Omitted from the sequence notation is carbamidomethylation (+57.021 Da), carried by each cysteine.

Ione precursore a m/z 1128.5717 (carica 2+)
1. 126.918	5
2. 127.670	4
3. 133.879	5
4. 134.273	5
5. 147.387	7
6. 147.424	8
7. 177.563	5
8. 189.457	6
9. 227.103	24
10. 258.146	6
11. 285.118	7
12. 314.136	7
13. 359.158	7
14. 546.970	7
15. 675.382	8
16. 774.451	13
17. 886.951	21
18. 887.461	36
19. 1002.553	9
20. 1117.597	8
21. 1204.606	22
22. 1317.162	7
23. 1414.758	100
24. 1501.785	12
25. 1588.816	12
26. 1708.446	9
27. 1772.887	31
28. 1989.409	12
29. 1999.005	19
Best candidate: VASPEPSSSPLSDLDVSNVTVR 0.90
Formula: C95H158N26O37
Calculated mass: 2255.1281 Da
Mass error: +0.3 ppm
Matched intensity: 71%
Cleavages seen: 10 of 21
From protein: Condensin complex subunit 3 (LOC113502750, A0A7E5WHQ5)
Species: Trichoplusia ni
Order not fixed by the main ion series: V1-S3, P4-E5, P6-S7, P10-L11, L14-D15, S17-R22
Interpreted peaks: 675.382 -> y6 | 774.451 -> y7 | 1002.553 -> y9 | 1117.597 -> y10 | 1204.606 -> y11 | 1414.758 -> y13 | 1501.785 -> y14 | 1588.816 -> y15 | 1772.887 -> y17 | 886.951 -> y17^2 | 1999.005 -> y19 | 258.146 -> b3 | 227.103 -> internal PE | 314.136 -> internal SPE | 359.158 -> internal PSSS

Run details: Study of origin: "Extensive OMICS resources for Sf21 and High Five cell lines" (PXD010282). Species listed for the study: Spodoptera frugiperda and Trichoplusia ni. Sample conditions: strain: High Five; material: cells; extract: tryptic peptides, high pH reversed-phase prefractionated; method: MaxQuant Andromeda peak list, HCD FTMS. The proteins had been digested by trypsin. Fragment peaks have been charge-reduced to 1+ wherever their charge could be determined.